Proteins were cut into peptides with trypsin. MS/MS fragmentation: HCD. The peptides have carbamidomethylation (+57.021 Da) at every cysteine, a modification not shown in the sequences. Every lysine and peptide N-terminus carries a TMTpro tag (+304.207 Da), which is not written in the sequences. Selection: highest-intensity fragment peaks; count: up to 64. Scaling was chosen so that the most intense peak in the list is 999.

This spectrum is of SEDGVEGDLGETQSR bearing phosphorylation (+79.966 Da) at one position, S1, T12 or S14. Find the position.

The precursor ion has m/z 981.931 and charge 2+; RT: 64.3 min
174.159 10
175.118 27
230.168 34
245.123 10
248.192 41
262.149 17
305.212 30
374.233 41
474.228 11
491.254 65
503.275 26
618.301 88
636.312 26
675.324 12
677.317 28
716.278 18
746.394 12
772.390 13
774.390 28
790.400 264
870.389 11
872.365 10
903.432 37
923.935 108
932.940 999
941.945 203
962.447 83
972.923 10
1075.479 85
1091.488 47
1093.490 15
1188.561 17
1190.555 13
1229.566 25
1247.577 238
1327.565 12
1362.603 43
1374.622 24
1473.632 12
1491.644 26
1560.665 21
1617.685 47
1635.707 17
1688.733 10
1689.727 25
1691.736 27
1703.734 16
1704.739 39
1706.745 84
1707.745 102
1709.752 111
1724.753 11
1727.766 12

y7 at 790.400, y9 at 962.447 and y12 at 1247.577 can be explained by S1 but not by T12. Supporting ion data: y7 at 790.400, y9 at 962.447 and y12 at 1247.577. Fit: S1, not S14. The peptide is S[Phospho]EDGVEGDLGETQSR, with the modification on S1.

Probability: 99%
Peaks accounted for: 175.118 = y1 | 245.123 = y2-NH3 | 262.149 = y2 | 305.212 = tag ion | 474.228 = y4-NH3 | 491.254 = y4 | 503.275 = b2-H3PO4 | 618.301 = b3-H3PO4 | 675.324 = b4-H3PO4 | 677.317 = y6 | 716.278 = b3 | 772.390 = y7-H2O | 774.390 = b5-H3PO4 | 790.400 = y7 | 872.365 = b5 | 903.432 = b6-H3PO4 | 932.940 = precursor-H3PO4++ | 962.447 = y9 | 972.923 = precursor-H2O++ | 1075.479 = b8-H3PO4 | 1091.488 = y10 | 1188.561 = b9-H3PO4 | 1190.555 = y11 | 1229.566 = y12-H2O | 1247.577 = y12 | 1362.603 = y13 | 1374.622 = b11-H3PO4 | 1473.632 = y14-H2O | 1491.644 = y14